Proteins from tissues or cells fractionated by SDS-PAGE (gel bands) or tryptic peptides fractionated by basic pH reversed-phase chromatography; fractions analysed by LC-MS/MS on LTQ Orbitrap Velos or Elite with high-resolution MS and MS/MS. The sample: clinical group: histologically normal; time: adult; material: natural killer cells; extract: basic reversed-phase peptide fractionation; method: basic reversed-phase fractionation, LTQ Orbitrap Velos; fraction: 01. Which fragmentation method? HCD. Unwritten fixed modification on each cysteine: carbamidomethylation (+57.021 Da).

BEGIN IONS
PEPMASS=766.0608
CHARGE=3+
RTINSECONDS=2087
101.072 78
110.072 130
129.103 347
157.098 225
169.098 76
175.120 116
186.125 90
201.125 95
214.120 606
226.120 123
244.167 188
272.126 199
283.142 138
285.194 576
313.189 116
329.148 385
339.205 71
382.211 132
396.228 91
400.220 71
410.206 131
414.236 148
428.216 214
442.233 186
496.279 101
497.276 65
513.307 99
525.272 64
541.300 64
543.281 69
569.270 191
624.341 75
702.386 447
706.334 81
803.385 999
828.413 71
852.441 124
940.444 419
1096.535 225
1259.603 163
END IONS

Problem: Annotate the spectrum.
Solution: 175.120 (y1 +R) | 569.270 (y5) | 706.334 (y6 +H) | 803.385 (y7 +P) | 940.444 (y8 +H) | 1096.535 (y10 +GV) | 1259.603 (y11 +Y) | 157.098 (b2 +VG) | 214.120 (b3 +G) | 313.189 (b4 +V) | 428.216 (b5 +D) | 541.300 (b6 +L) | 410.206 (b5-H2O) | 624.341 (b7-H2O) | 129.103 (a2) | 186.125 (a3) | 285.194 (a4) | 400.220 (a5) | 513.307 (a6) | 226.120 (internal PQ) | 272.126 (internal GVD) | 283.142 (internal GPQ) | 329.148 (internal GGVD) | 339.205 (internal PQL) | 396.228 (internal GPQL) | 101.072 (imm. Q) | 110.072 (imm. H)

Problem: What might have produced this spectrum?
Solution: VGGVDLTGPQLYGVHPHGSYSR
Estimated probability: 99%

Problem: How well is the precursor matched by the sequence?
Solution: theoretical_mz=766.0538; error=+9.1 ppm.

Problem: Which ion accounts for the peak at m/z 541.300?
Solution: m/z 541.300 corresponds to b6, i.e. the first 6 residues (VGGVDL), charge 1+.

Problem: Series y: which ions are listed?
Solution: y1, y5, y6, y7, y8, y10 and y11.

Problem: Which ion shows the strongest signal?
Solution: m/z 803.385, ion y7, the last 7 residues (PHGSYSR), charge 1+.